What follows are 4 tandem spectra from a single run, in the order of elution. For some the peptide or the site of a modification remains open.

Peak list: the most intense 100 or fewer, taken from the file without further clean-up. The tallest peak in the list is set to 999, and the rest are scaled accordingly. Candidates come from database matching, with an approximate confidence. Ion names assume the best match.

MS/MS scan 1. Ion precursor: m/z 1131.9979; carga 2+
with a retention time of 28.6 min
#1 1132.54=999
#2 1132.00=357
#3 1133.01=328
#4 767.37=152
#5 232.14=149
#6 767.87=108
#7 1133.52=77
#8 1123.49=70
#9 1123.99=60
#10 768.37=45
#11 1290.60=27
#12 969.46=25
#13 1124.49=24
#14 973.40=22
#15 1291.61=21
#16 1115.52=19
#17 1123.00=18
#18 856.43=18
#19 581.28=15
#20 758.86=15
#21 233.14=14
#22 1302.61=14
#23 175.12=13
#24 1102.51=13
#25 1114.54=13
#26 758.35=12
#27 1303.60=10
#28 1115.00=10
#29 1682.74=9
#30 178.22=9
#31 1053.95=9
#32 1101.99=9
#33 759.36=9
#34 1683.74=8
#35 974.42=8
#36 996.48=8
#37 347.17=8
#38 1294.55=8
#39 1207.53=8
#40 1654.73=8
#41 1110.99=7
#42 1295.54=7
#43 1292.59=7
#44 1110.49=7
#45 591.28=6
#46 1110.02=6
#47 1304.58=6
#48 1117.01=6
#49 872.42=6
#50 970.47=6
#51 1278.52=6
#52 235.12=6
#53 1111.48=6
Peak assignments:
1132.00 → p++
767.37 → y13++
232.14 → y2+
767.87 → y13++ 13C
1123.49 → p-NH3++
1123.99 → p-NH3++ 13C
768.37 → y13++ 13C2
1290.60 → y11+
969.46 → y8+
1124.49 → p-NH3++ 13C2
973.40 → b9+
1291.61 → y11+ 13C
1123.00 → p-H2O++
581.28 → y5+
758.86 → y13-NH3++
233.14 → y2+ 13C
175.12 → y1+
1682.74 → b15+
759.36 → y13-NH3++ 13C
1683.74 → b15+ 13C
974.42 → b9+ 13C
347.17 → y3+
1294.55 → b12+
1207.53 → b11+
1654.73 → a15+
970.47 → y8+ 13C
235.12 → internal-PH
Peptide matches:
* C[Pyro-carbamidomethyl]EAVTADSRPHSPQYPHDGR (very low)

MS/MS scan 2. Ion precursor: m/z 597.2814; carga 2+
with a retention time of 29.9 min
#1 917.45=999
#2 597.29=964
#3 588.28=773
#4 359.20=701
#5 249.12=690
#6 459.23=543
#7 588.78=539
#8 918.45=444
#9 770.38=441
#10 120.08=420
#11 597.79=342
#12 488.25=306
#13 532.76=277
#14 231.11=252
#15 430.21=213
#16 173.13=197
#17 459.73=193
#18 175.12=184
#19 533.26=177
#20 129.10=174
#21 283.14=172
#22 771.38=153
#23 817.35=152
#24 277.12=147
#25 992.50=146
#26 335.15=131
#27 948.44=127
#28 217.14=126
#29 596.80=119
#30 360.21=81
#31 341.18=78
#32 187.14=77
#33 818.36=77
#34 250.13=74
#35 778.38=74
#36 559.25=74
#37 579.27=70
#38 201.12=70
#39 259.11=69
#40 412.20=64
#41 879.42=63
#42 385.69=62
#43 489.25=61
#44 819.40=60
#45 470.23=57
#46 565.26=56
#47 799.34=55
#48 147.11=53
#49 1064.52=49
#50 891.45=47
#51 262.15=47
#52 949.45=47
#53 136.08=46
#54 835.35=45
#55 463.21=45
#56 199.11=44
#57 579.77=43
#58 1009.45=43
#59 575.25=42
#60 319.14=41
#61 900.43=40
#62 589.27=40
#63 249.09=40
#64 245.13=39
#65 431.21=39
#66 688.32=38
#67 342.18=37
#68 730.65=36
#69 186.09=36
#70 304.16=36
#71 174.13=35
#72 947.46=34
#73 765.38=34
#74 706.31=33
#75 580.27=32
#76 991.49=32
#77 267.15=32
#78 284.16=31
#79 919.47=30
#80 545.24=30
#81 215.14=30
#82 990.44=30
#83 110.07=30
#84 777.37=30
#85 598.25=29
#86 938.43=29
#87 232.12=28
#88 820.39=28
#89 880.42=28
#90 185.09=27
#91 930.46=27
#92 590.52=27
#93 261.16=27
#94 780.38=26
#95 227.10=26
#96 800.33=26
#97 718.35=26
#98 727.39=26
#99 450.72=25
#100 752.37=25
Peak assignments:
917.45 → y8+
588.28 → p-H2O++
359.20 → y3+
249.12 → a2+
459.23 → y8++
588.78 → p-H2O++ 13C
918.45 → y8+ 13C
770.38 → y7+
120.08 → imm F
488.25 → y4+
532.76 → y9++
430.21 → internal-FN[Ammonia-loss]GK
459.73 → y8++ 13C
175.12 → y1+
533.26 → y9++ 13C
283.14 → internal-N[Ammonia-loss]GK
771.38 → y7+ 13C
817.35 → b7-H2O+
277.12 → b2+
360.21 → y3+ 13C
818.36 → b7-H2O+ 13C
250.13 → a2+ 13C
259.11 → b2-H2O+
385.69 → y7++
489.25 → y4+ 13C
470.23 → y4-H2O+
1064.52 → y9+
262.15 → y2+
835.35 → b7+
199.11 → internal-EP-CO
431.21 → internal-FN[Ammonia-loss]GK 13C
342.18 → y3-NH3+
185.09 → internal-PS
227.10 → internal-EP
752.37 → y7-H2O+
Peptide matches:
* EFFN[Ammonia-loss]GKEPSR (moderate)

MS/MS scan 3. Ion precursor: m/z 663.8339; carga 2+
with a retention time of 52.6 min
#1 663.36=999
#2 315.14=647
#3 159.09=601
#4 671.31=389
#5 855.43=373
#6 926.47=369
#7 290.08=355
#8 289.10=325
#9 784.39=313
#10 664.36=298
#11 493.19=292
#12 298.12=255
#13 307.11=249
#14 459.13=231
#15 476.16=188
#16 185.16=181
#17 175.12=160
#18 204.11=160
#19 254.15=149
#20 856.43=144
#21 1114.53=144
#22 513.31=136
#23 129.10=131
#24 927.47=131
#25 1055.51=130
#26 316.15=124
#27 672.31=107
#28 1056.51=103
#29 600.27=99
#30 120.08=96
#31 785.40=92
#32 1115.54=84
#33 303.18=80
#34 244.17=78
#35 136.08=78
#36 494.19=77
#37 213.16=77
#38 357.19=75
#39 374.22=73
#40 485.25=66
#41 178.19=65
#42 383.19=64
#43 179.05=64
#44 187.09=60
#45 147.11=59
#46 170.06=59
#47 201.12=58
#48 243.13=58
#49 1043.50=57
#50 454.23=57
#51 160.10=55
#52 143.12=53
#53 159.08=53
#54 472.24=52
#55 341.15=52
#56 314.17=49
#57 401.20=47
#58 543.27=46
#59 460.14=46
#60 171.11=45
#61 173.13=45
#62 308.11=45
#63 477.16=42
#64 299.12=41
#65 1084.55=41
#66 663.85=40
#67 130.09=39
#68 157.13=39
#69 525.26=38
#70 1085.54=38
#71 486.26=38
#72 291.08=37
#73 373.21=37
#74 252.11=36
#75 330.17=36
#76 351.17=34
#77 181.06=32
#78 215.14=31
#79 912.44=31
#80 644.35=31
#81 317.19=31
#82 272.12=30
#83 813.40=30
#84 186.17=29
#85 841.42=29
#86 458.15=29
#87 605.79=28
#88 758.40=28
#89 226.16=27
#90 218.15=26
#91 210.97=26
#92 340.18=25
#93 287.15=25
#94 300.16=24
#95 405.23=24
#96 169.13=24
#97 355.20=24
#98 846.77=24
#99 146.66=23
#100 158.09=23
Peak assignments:
671.31 → y6+
855.43 → y8+
926.47 → y9+
784.39 → y7+
175.12 → y1+
254.15 → b3-H2O+
856.43 → y8+ 13C
927.47 → y9+ 13C
1055.51 → y10+
672.31 → y6+ 13C
1056.51 → y10+ 13C
600.27 → y5+
785.40 → y7+ 13C
303.18 → y2+
244.17 → a3+
485.25 → y4+
383.19 → b4-H2O+
454.23 → b5-H2O+
159.08 → b2+
472.24 → b5+
314.17 → internal-LEA
401.20 → b4+
543.27 → b6+
525.26 → b6-H2O+
486.26 → y4+ 13C
330.17 → internal-SLE
272.12 → internal-EAA
158.09 → y1-NH3+
Peptide matches:
* ASLEAAIADAE[Dehydrated]QR (low)
* ASLEAAIAD[Dehydrated]AEQR (very low)

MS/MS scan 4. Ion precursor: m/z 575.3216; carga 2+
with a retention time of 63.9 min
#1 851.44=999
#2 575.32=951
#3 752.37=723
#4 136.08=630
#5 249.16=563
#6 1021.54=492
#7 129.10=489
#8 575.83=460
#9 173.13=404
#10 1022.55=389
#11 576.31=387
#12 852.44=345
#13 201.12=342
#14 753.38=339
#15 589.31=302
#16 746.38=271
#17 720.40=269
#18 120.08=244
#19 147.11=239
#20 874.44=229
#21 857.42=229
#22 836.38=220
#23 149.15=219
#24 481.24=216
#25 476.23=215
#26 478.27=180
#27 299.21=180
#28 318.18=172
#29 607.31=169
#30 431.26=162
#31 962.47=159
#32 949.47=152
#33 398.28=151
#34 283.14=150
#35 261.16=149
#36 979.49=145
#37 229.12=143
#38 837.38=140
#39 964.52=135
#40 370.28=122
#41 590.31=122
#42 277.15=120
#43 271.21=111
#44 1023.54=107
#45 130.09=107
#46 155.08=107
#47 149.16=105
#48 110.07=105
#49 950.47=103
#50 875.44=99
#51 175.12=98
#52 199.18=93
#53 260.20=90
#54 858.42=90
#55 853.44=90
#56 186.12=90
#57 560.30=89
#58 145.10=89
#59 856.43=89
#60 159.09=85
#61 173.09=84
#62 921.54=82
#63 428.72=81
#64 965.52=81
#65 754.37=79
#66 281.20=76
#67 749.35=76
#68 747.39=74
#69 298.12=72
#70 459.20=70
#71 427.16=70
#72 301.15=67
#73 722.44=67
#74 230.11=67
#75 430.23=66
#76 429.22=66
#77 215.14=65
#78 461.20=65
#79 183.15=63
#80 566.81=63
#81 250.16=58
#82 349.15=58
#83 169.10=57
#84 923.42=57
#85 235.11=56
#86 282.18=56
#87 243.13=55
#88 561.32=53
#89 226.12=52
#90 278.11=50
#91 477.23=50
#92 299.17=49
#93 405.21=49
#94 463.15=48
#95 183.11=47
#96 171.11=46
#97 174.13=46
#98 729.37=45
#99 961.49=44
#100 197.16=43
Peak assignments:
851.44 → y7+
575.32 → p++
752.37 → y6+
136.08 → imm Y
1021.54 → y9+
575.83 → p++ 13C
1022.55 → y9+ 13C
852.44 → y7+ 13C
753.38 → y6+ 13C
589.31 → y5+
120.08 → imm F
476.23 → y4+
299.21 → b3+
398.28 → b4+
964.52 → y8+
370.28 → a4+
590.31 → y5+ 13C
271.21 → a3+
1023.54 → y9+ 13C2
175.12 → y1+
853.44 → y7+ 13C2
186.12 → b2+
965.52 → y8+ 13C
754.37 → y6+ 13C2
281.20 → b3-H2O+
459.20 → y4-NH3+
566.81 → p-NH3++
169.10 → b2-NH3+
282.18 → b3-NH3+
477.23 → y4+ 13C
Peptide matches:
* KGIVYIFN[Ammonia-loss]GR (moderate)

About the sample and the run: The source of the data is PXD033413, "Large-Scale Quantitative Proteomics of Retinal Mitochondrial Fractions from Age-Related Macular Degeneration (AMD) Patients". The analysed material came from Homo sapiens. Sample details: material: retinal pigment epithelium, organelle-enriched fraction; clinical group: early AMD (Minnesota Grading System stage 2). Proteins were proteolysed with trypsin. The measurements were made on Orbitrap Fusion Lumos.